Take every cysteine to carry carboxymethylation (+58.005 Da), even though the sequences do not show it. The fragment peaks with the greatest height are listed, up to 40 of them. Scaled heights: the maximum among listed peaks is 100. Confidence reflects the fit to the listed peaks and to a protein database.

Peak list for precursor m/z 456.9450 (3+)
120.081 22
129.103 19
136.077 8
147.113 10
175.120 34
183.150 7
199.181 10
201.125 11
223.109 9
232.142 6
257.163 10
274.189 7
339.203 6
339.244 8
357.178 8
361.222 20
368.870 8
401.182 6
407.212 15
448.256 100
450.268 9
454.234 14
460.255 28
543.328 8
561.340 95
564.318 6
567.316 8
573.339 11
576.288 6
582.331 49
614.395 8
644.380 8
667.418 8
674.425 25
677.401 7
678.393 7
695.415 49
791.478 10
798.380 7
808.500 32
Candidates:
1. KPIQDLLLSSVR [0.99]
Modifications: none; Elemental formula: C61H109N17O18; Share of listed intensity explained: 73%; Protein's organism: Mus musculus
Peaks accounted for: 175.120 y1 | 201.125 int. LS | 257.163 y2-NH3 | 274.189 y2 | 339.203 b6-H2O^2 | 339.244 b3 | 357.178 int. IQD | 361.222 y3 | 448.256 y4 | 454.234 int. PIQD | 543.328 y5-H2O | 561.340 y5 | 564.318 b5-H2O | 567.316 int. PIQDL | 582.331 b5 | 667.418 a6 | 674.425 y6 | 677.401 b6-H2O | 678.393 b6-NH3 | 695.415 b6 | 791.478 b7-NH3 | 808.500 b7
Probably co-isolated: KLSTIALALGVER [z=3] - 460.255 y4 | 573.339 y5 | 614.395 b6 | 644.380 y6

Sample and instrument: Derived from Mus musculus. Sorted naive CD4+ T cells lysed in RIPA, run into a stacking gel band, reduced, alkylated, trypsin digested; nanoLC (C18, 3 h gradient) on Orbitrap Fusion, HCD. Sample details: material: CD4+ T cells. The protease here was trypsin. Instrument = Orbitrap Fusion.